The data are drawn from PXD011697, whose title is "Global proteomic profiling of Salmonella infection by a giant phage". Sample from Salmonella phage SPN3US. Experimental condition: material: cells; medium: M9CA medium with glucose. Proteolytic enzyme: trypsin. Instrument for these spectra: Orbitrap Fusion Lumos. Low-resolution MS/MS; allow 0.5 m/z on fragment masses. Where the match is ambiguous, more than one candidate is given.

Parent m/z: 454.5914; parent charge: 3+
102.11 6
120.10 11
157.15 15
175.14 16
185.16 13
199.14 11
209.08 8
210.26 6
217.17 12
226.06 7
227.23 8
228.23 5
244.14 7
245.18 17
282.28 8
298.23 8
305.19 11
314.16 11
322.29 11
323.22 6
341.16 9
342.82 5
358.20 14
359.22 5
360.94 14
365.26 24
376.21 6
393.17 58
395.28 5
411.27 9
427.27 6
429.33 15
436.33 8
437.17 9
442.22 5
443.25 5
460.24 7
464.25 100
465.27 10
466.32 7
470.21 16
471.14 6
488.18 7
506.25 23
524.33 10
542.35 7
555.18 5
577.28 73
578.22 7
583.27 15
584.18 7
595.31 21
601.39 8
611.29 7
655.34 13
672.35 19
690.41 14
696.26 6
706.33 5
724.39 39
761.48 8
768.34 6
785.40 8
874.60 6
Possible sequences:
* ENPFIALLAAFR, probability 50%
* ENPFLALLAAFR, probability 50%
The sequence fits with Ile and with Leu.
Annotated peaks for the leading candidate: a1 102.11 | imm F 120.10 | y1-H2O 157.15 | y1 175.14 | b2-H2O 226.06 | b2 244.14 | y2-NH3 305.19 | y2 322.29 | b3 341.16 | y3-NH3 376.21 | y3 393.17 | a4 460.24 | y4 464.25 | y4+i 465.27 | b4-H2O 470.21 | b4 488.18 | y5 577.28 | y5+i 578.22 | b5-H2O 583.27 | b5 601.39 | b6-NH3 655.34 | b6 672.35 | y6 690.41 | y7 761.48 | b7-NH3 768.34 | b7 785.40 | y8 874.60